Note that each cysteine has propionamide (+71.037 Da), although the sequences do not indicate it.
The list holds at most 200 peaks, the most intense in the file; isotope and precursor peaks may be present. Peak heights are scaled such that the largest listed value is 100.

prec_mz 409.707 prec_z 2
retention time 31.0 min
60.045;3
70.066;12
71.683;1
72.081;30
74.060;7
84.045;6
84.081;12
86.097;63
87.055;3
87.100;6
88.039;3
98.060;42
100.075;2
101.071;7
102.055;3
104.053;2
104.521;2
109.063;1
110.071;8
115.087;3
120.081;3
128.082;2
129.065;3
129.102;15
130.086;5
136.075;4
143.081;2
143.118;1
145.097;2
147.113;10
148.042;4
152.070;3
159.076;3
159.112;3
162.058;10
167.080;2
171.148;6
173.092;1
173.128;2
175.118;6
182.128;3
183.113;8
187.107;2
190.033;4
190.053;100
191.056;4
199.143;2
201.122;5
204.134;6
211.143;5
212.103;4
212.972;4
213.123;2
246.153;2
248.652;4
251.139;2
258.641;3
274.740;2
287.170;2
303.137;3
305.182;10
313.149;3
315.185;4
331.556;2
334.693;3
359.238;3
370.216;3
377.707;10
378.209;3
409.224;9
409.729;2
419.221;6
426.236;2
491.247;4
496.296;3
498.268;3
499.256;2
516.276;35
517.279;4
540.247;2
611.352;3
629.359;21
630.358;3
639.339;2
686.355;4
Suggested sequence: (ac)-M(ox)LPNTGK [99%]
Molecular formula: C34H59N9O12S
Protein match: Hydroxysteroid dehydrogenase-like protein 2 (HSDL2, A4FUZ6)
Position in protein: 1-7
Protein's organism: Bos taurus
Observed mass: 817.399 Da
Annotation: b_1 (190.053) | imm L/I (86.097) | y_5 (516.276) | y_6 (629.359) | y_1-H2O (129.102) | imm P (70.066) | imm K-NH3 (84.081) | y_3 (305.182) | prec-CH4SO++ (377.707) | y_1 (147.113) | a_1 (162.058) | imm T (74.060) | imm L/I iso1 (87.100) | y_4 (419.221) | y_2 (204.134) | int LP (211.143) | y_1-NH3 (130.086) | b_1 iso1 (191.056) | y_5 iso1 (517.279) | y_6++ (315.185) | int PN (212.103) | prec-CH4SO++ iso1 (378.209) | y_5-H2O (498.268) | y_6 iso1 (630.358) | y_6-H2O (611.352) | imm N (87.055) | y_5++ (258.641) | int TG (159.076) | int PNT (313.149) | b_2 (303.137) | imm M (104.053) | y_2-NH3 (187.107) | y_3-H2O (287.170) | int LPNT (426.236)

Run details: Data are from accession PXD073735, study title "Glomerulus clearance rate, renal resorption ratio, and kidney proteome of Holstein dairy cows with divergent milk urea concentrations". Biological source: Bos taurus. Recorded for this sample: strain: German Holstein; material: kidney cortex and medulla; medium: total mixed ration, 15% crude protein. Digest: trypsin. Instrument = Q Exactive HF.